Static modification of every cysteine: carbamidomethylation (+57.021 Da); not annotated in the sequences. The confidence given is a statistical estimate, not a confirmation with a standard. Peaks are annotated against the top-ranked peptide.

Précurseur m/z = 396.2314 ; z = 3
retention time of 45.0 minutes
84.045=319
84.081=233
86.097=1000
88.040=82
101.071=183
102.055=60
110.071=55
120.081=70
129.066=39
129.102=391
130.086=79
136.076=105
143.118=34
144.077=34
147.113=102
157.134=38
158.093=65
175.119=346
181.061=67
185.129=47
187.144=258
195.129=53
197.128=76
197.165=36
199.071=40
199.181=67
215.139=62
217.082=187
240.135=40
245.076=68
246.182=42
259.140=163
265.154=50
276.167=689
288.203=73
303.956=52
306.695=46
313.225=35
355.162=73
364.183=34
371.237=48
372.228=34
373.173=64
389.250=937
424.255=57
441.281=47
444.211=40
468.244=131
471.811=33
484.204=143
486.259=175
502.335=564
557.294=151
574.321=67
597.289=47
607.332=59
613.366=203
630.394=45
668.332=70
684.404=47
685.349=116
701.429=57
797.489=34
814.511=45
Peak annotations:
E-18 immonium	84.045
K-17 immonium	84.081
L/I immonium	86.097
a1	88.040
Q immonium	101.071
E immonium	102.055
int(LA-28)	157.134
y1-17	158.093
y1	175.119
int(LA)	185.129
int(IT-28)	187.144
y3^2	195.129
int(IT-18)	197.128
int(IT)	215.139
a2	217.082
b2	245.076
y2-17	259.140
y2	276.167
y5-18^2	306.695
int(KLA)	313.225
b3-18	355.162
y3-18	371.237
y3-17	372.228
b3	373.173
y3	389.250
int(KLAQ)	441.281
b4-18	468.244
y8^2	471.811
b4	486.259
y4	502.335
b5	557.294
y5-17	613.366
y5	630.394
b6-17	668.332
y6-17	684.404
b6	685.349
y6	701.429
y7-17	797.489
y7	814.511
Matches:
1. DEKLAQLITR: 50%
2. DEKLAQIITR: 50%

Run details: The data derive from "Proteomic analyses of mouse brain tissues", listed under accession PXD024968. Origin (species): Mus musculus. enzyme=trypsin. MS/MS on Q Exactive HF, fragmentation by HCD.